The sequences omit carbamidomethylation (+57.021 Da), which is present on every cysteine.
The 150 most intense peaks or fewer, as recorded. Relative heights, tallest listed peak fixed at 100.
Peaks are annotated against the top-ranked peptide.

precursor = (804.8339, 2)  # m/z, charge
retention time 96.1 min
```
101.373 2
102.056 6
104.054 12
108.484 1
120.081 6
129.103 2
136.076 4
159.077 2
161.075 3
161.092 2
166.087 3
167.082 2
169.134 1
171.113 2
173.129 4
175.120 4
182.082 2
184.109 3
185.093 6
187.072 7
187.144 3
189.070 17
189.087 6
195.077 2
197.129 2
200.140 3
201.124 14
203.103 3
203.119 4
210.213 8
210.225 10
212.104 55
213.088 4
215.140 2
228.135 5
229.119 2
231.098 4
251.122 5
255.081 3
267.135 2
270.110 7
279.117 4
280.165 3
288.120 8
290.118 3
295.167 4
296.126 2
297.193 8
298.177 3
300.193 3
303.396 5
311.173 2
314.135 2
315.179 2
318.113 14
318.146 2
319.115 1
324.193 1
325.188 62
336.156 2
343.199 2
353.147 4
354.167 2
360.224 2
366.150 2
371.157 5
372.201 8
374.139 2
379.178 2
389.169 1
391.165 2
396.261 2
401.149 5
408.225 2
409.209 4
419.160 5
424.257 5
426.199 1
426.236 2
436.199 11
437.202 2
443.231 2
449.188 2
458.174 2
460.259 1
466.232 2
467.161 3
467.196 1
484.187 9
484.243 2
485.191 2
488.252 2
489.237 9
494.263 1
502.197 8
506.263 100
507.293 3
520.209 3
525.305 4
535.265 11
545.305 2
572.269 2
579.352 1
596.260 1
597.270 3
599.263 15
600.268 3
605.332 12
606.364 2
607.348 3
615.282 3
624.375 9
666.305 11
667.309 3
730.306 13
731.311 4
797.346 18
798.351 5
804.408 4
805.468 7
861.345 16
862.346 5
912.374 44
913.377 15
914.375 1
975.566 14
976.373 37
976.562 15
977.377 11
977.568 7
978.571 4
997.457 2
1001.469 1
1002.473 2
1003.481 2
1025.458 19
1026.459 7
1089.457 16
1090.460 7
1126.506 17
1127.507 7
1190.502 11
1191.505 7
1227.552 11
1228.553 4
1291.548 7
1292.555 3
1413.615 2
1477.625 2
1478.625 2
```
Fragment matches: 102.06 is imm. E, 104.05 is imm. M, 136.08 is imm. Y, 161.08 is a2, 175.12 is y1, 189.07 is b2, 270.11 is int GET-H2O, 288.12 is int GET, 290.12 is a3, 315.18 is y3-CH4SO, 318.11 is b3, 319.12 is b3 isotope, 372.20 is y4-CH4SO, 379.18 is y3, 389.17 is int GETT, 391.17 is a4, 401.15 is b4-H2O, 419.16 is b4, 436.20 is y4, 437.20 is y4 isotope, 502.20 is b5-H2O, 520.21 is b5, 535.27 is y5-CH4SO, 599.26 is y5, 600.27 is y5 isotope, 615.28 is b6-H2O, 666.31 is y6-CH4SO, 667.31 is y6-CH4SO isotope, 730.31 is y6, 731.31 is y6 isotope, 797.35 is y7-CH4SO, 798.35 is y7-CH4SO isotope, 861.35 is y7, 862.35 is y7 isotope, 912.37 is y8-CH4SO, 913.38 is y8-CH4SO isotope, 914.38 is y8-CH4SO 2nd isotope, 976.37 is y8, 977.38 is y8 isotope, 1025.46 is y9-CH4SO, 1026.46 is y9-CH4SO isotope, 1089.46 is y9, 1090.46 is y9 isotope, 1126.51 is y10-CH4SO, 1127.51 is y10-CH4SO isotope, 1190.50 is y10, 1191.51 is y10 isotope, 1227.55 is y11-CH4SO, 1228.55 is y11-CH4SO isotope, 1291.55 is y11, 1292.56 is y11 isotope, 1413.62 is y13-CH4SO, 1477.63 is y13, 1478.63 is y13 isotope
Ranking:
1. MGETTIDMMYGGM(ox)R	confident
Elemental formula: C64H105N17O23S4; Matched intensity: 46%; Bond coverage: 12 of 13; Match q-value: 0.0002; Stretches of unproven order: G12-M13

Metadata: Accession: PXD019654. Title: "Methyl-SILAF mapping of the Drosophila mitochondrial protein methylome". Sampled organism(s): Drosophila melanogaster. The enzyme used for digestion was trypsin. Fragmentation by HCD.